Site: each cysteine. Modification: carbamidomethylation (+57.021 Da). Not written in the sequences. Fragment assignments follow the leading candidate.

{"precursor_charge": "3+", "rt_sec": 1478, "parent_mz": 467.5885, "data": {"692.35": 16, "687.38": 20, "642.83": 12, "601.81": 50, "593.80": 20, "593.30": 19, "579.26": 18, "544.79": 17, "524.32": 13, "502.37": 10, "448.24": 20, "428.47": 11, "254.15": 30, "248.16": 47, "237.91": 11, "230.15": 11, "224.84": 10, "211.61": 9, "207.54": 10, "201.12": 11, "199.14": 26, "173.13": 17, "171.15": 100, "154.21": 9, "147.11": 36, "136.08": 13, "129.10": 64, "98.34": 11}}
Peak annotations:
147.11,y1 +K
248.16,y2 +T
448.24,y4 +AE
544.79,y10++
601.81,y11++ +N
199.14,b2 +VV
129.10,y1-H2O
230.15,y2-H2O
593.30,y11-NH3++
642.83,y12-NH3++
171.15,a2
593.80,y11-NH3++ isotope
Match: VVNGNQNVKAETK
Posterior probability: 0.90
Monoisotopic mass: 1399.7419 Da
Mass error: +1.2 ppm
Share of listed intensity explained: 66%
Backbone bonds with an ion: 5 of 12
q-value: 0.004
Protein match: Catabolite control protein A (ccpA, P67655)
Organism: Staphylococcus aureus
Neutral mass: 1399.744 Da
Order not fixed by the main ion series: G4-K9, A10-E11

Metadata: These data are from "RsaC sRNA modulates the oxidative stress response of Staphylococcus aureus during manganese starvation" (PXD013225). Sample source (organism): Staphylococcus aureus. Experimental condition: material: cytoplasmic proteins; method: label-free nanoLC-MS/MS. Proteins were proteolysed with trypsin.